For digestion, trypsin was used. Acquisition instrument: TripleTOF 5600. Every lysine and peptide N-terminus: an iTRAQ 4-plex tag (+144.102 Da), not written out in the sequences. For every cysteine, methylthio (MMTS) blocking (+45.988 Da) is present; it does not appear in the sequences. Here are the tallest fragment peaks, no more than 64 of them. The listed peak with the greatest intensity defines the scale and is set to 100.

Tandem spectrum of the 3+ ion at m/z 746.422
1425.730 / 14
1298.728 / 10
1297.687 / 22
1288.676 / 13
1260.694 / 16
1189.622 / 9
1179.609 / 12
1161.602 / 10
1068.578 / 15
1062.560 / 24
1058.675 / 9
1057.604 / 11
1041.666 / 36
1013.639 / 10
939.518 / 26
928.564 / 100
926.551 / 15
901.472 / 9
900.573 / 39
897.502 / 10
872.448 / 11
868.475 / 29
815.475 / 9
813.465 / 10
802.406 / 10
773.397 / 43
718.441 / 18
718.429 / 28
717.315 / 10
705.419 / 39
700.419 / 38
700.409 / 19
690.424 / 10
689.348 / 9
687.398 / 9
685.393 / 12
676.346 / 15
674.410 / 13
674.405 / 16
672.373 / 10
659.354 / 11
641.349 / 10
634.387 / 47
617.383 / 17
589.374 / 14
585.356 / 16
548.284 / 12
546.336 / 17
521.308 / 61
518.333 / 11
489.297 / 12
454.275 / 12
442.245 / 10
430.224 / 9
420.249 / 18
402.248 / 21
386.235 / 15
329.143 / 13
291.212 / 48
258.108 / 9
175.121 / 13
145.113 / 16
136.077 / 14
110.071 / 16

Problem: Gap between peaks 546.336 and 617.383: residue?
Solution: The observed gap, 71.047, agrees with the residue mass of alanine (A), 71.037.

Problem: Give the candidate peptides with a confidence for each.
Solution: EKATPLLQEAYALTEK
Certainty: 99%
Alternatives: none found

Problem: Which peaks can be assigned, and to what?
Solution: y1 +K (291.21), y2 +E (420.25), y3 +T (521.31), y4 +L (634.39), y5 +A (705.42), y6 +Y (868.48), y7 +A (939.52), y8 +E (1068.58), b2 +EK (546.34), b3 +A (617.38), b4 +T (718.43), b5 +P (815.48), b6 +L (928.56), b7 +L (1041.67), b8^2 +Q (585.36), b9 +E (1298.73), b10^2 +A (685.39), y2-18 (402.25), y5-18 (687.40), y9-17 (1179.61), b4-18 (700.42), a6 (900.57), int QE (258.11), int QEA (329.14), Y immonium (136.08)

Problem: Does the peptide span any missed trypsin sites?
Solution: The missed-cleavage count is 1, with no cut after K2.

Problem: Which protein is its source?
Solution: Polyribonucleotide nucleotidyltransferase (pnp, B5EMD4), residues 247 to 262.

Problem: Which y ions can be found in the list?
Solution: y1, y2, y3, y4, y5, y6, y7 and y8.